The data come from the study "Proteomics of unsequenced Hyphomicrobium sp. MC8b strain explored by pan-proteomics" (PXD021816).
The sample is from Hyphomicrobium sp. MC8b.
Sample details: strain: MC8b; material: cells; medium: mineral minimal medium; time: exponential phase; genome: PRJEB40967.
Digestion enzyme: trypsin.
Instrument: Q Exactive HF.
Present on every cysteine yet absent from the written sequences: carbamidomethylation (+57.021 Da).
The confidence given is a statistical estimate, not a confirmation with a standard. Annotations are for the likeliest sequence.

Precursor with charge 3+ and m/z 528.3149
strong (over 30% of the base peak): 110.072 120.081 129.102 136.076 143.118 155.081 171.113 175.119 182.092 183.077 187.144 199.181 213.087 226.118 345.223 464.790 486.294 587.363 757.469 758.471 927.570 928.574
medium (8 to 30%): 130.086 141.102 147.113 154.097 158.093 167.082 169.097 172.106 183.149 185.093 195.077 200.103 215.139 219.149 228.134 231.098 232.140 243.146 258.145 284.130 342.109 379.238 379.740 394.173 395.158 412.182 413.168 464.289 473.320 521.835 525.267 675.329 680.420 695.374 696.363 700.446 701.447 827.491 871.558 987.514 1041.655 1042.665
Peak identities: 175.119 (y1 +R); 232.140 (y2 +G); 345.223 (y3 +L); 473.320 (y4 +K); 587.363 (y5 +N); 700.446 (y6 +L); 757.469 (y7 +G); 379.238 (y7^2); 927.570 (y9 +GL); 464.289 (y9^2); 200.103 (b2 +QA); 158.093 (y1-NH3); 182.092 (b2-H2O); 183.077 (b2-NH3); 412.182 (b4-H2O); 413.168 (b4-NH3); 525.267 (b5-H2O); 695.374 (b7-H2O); 696.363 (b7-NH3); 172.106 (a2); 228.134 (int. GLG)
Best match: QAETLIGLGLNKLGR [near certain, 99%]
Modified residues: none
Chemical formula: C69H123N21O21
Monoisotopic mass: 1581.9202 Da
Precursor error: +1.7 ppm
Explained intensity: 31%
Bond coverage: 9 of 14
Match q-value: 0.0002
Protein match: Large ribosomal subunit protein uL30 (rpmD, N0BCD3)
Residues: 22-36
Neutral mass: 1581.923 Da